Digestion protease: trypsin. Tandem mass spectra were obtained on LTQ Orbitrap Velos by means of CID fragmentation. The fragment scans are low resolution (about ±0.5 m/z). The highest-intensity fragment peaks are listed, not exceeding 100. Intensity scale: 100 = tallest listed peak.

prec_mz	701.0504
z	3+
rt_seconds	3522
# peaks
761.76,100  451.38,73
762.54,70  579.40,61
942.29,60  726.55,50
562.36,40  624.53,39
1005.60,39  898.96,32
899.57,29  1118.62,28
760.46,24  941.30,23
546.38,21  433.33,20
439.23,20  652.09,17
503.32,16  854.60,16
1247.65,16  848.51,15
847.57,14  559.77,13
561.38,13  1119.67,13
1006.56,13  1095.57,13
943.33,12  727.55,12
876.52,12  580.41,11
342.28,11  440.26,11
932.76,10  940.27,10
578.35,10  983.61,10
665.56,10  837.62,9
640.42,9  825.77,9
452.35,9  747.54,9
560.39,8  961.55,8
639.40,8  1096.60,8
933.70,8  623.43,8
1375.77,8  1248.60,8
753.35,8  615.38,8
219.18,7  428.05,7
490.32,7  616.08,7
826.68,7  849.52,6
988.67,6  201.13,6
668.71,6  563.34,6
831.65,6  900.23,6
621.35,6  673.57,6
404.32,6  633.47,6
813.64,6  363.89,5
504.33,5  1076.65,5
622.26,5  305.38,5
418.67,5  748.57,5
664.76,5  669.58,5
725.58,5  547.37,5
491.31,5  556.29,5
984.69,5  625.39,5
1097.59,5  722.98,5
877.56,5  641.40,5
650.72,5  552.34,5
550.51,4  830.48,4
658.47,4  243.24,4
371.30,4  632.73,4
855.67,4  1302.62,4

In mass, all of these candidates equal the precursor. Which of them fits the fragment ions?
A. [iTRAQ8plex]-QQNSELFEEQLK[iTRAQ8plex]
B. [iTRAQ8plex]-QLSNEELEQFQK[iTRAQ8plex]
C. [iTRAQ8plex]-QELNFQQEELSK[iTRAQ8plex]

B, that is, [iTRAQ8plex]-QLSNEELEQFQK[iTRAQ8plex].

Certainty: firm
What each peak is: 451.38 = y1, 579.40 = y2, 726.55 = y3, 363.89 = y3++, 854.60 = y4, 983.61 = y5, 433.33 = b1, 546.38 = b2, 633.47 = b3, 747.54 = b4, 876.52 = b5, 1005.60 = b6, 503.32 = b6++, 1118.62 = b7, 559.77 = b7++, 1247.65 = b8, 624.53 = b8++, 1375.77 = b9, 761.76 = b10++, 561.38 = y2-H2O, 562.36 = y2-NH3, 837.62 = y4-NH3, 848.51 = a5, 452.35 = y1 isotope, 547.37 = b2 isotope, 563.34 = y2-NH3 isotope, 580.41 = y2 isotope, 727.55 = y3 isotope, 748.57 = b4 isotope, 855.67 = y4 isotope, 877.56 = b5 isotope, 984.69 = y5 isotope, 1006.56 = b6 isotope, 1119.67 = b7 isotope, 1248.60 = b8 isotope